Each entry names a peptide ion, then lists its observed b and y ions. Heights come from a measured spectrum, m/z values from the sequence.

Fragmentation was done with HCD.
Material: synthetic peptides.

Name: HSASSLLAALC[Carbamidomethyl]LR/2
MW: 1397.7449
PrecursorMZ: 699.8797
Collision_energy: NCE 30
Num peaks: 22
175.119 380 y1
225.098 999 b2
288.203 629 y2
296.135 160 b3
383.167 120 b4
448.234 80 y3
470.199 50 b5
561.318 90 y4
583.283 150 b6
632.355 250 y5
696.367 150 b7
703.392 500 y6
767.405 110 b8
816.476 430 y7
838.442 60 b9
929.560 180 y8
951.526 30 b10
1016.592 260 y9
1103.624 430 y10
1174.661 829 y11
1224.641 60 b12
1261.693 739 y12

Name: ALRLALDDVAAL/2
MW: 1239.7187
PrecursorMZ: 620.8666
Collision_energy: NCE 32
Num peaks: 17
132.102 548 y1
185.128 107 b2
203.139 913 y2
274.176 75 y3
341.230 64 b3
377.235 21 b7++
434.748 333 b8++
454.314 32 b4
484.282 107 b9++
519.801 11 b10++
525.351 107 b5
638.435 97 b6
753.462 129 b7
868.489 999 b8
967.557 269 b9
1038.594 226 b10
1109.631 43 b11

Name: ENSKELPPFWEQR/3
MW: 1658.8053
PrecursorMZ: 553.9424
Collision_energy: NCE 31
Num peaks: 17
175.119 60 y1
303.178 170 y2
309.653 20 y4++
399.703 70 b7++
431.714 180 y6++
432.220 230 y3
448.230 20 b8++
459.220 30 b4
480.240 679 y7++
588.262 20 b5
618.299 539 y4
701.346 170 b6
765.368 390 y5
798.399 50 b7
862.421 999 y6
959.473 150 y7
1042.520 50 b9

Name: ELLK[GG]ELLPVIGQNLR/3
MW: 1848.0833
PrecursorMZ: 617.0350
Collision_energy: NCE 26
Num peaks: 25
243.134 60 b2
350.709 80 y6++
356.218 30 b3
402.246 20 y3
420.745 10 b6++
448.769 999 y8++
477.287 30 b7++
505.311 60 y9++
525.813 50 b8++
530.305 60 y4
561.853 10 y10++
575.348 50 b9++
587.326 460 y5
598.356 140 b4
631.890 10 b10++
700.410 420 y6
727.398 20 b5
747.444 50 y12++
799.478 90 y7
803.986 80 y13++
840.483 110 b6
896.531 549 y8
953.567 290 b7
1009.615 10 y9
1149.688 80 b9

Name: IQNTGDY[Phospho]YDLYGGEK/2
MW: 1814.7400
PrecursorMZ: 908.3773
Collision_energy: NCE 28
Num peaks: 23
147.113 70 y1
242.150 909 b2
276.155 30 y2
333.177 130 y3
356.193 220 b3
390.198 599 y4
457.241 130 b4
553.262 460 y5
629.289 30 b6
666.346 310 y6
680.261 70 y11++
730.784 100 y12++
781.373 290 y7
787.806 140 y13++
851.835 140 y14++
872.319 20 b7
944.436 310 y8
1150.409 50 b9
1187.466 280 y9
1302.493 250 y10
1359.514 999 y11
1460.562 509 y12
1574.605 739 y13

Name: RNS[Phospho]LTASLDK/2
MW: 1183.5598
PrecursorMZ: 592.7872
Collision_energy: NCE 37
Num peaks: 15
147.113 739 y1
262.140 999 y2
271.151 200 b2
326.644 20 b5++
375.224 170 y3
405.679 30 b7++
438.150 40 b3
462.256 180 y4
533.293 100 y5
551.234 10 b4
652.281 60 b5
723.319 100 b6
747.425 70 y7
810.351 70 b7
1038.462 70 b9

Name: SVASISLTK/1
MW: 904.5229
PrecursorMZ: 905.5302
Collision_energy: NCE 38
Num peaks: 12
147.113 200 y1
187.108 999 b2
248.160 559 y2
258.145 589 b3
345.177 440 b4
361.245 190 y3
448.277 460 y4
458.261 40 b5
545.293 60 b6
561.361 90 y5
648.393 80 y6
719.430 70 y7

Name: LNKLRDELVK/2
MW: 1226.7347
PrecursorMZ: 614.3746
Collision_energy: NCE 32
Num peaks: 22
147.113 999 y1
228.134 150 b2
246.181 400 y2
356.229 10 b3
359.265 110 y3
370.724 20 b6++
435.246 170 b7++
488.308 180 y4
491.788 330 b8++
500.811 170 y8++
541.322 330 b9++
557.833 270 y9++
603.335 30 y5
625.414 50 b5
740.441 270 b6
759.436 80 y6
869.484 460 b7
872.520 180 y7
982.568 719 b8
1000.615 150 y8
1081.636 749 b9
1114.658 50 y9

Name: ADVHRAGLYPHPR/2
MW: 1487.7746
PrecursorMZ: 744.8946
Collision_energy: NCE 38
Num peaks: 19
175.119 160 y1
272.172 320 y2
410.725 60 b8++
423.199 50 b4
492.257 100 b9++
506.283 160 y4
533.799 40 y9++
540.783 40 b10++
579.300 70 b5
602.328 40 y10++
609.312 50 b11++
651.863 999 y11++
669.347 90 y5
782.431 40 y6
820.442 100 b8
839.452 210 y7
910.489 420 y8
983.506 210 b9
1217.617 150 b11

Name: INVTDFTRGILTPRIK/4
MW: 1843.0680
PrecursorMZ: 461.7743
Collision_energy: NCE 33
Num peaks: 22
147.113 30 y1
228.134 220 b2
257.179 50 y4++
307.703 20 y5++
327.203 20 b3
364.245 10 y6++
434.607 10 y11+++
472.949 20 y12+++
506.631 20 y13+++
513.351 260 y4
527.348 20 y9++
566.661 70 b15+++
577.872 100 y10++
614.398 110 y5
651.406 380 y11++
690.346 20 b6
708.920 549 y12++
727.482 90 y6
759.444 999 y13++
791.393 30 b7
808.978 30 y14++
897.588 30 y8